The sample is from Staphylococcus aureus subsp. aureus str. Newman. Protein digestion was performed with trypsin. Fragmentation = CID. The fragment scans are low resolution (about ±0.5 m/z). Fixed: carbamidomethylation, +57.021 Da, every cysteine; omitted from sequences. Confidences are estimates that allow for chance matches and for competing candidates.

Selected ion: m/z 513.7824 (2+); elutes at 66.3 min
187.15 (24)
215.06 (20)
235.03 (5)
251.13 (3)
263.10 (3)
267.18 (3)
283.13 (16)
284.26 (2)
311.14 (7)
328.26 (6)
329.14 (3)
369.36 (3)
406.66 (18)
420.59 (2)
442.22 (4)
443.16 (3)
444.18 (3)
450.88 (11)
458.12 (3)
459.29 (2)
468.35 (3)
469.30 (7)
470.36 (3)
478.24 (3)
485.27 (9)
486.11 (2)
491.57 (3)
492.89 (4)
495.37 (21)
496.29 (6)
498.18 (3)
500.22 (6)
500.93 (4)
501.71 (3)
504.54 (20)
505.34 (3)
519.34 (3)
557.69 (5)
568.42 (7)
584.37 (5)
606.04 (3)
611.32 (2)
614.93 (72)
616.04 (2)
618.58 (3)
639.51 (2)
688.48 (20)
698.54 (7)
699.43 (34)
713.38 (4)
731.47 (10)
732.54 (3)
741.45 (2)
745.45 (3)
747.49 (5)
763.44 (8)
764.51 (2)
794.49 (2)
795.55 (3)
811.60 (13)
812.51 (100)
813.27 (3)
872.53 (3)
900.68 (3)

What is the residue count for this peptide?
A total of 9 residues.

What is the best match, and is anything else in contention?
* DVLDNTTLK[Label:13C(6)15N(2)] | 0.99

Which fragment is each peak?
187.15 [a2] | 215.06 [b2] | 328.26 [b3] | 369.36 [y3] | 406.66 [y7++] | 584.37 [y5] | 699.43 [y6] | 731.47 [a7] | 741.45 [b7-H2O] | 794.49 [y7-H2O] | 812.51 [y7] | 872.53 [b8]

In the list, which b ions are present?
b2, b3 and b8.

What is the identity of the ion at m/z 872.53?
The signal at m/z 872.53 corresponds to b8, namely the first 8 residues (DVLDNTTL), charge 1+.

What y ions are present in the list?
y3, y5, y6 and y7.

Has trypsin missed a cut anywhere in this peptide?
No missed sites.